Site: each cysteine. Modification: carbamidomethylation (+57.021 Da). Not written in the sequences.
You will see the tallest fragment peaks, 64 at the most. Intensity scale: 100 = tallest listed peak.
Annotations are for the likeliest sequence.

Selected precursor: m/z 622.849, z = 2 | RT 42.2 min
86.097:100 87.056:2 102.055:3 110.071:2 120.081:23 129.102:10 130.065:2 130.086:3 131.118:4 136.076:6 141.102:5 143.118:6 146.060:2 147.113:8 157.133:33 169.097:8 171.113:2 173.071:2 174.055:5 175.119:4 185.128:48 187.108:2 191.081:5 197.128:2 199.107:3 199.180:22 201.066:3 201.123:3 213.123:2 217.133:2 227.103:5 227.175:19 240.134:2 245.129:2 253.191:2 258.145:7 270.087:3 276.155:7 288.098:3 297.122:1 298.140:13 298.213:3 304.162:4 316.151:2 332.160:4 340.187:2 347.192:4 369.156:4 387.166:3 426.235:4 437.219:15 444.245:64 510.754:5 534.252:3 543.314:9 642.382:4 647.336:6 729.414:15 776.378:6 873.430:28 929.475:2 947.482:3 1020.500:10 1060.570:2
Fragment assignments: 147.113 is y1 +K, 276.155 is y2 +E, 347.192 is y3 +A, 444.245 is y4 +P, 543.314 is y5 +V, 642.382 is y6 +V, 729.414 is y7 +S, 947.482 is y8 +W(+31.99), 1060.570 is y9 +L, 185.128 is b2 +LA, 298.213 is b3 +L, 129.102 is y1-H2O, 130.086 is y1-NH3, 258.145 is y2-H2O, 426.235 is y4-H2O, 929.475 is y8-H2O, 157.133 is a2, 141.102 is int(PA-CO), 169.097 is int(PA), 187.108 is int(SV), 197.128 is int(VP), 298.140 is int(PAE), 332.160 is int(LW(+31.99)), 86.097 is imm. L/I, 102.055 is imm. E
Top hit: LALW(+31.99)SVVPAEK
Estimated probability: 90%
Lower-ranked matches: none found
Calculated monoisotopic mass: 1243.6812 Da; Share of listed intensity explained: 62%; Bonds covered: 9 of 10; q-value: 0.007; Measured neutral mass: 1243.683 Da; Residues whose order the peaks leave open: L1-A2

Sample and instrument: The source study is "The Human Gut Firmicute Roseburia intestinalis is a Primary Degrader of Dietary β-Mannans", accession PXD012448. The biological material was derived from Roseburia intestinalis L1-82. Sample details: strain: L1-82; genome: PRJNA30005; medium: YCFA with 0.5% acetylated galactoglucomannan; time: mid-exponential phase. enzyme=trypsin. The spectra come from Q Exactive, and fragmentation was by HCD.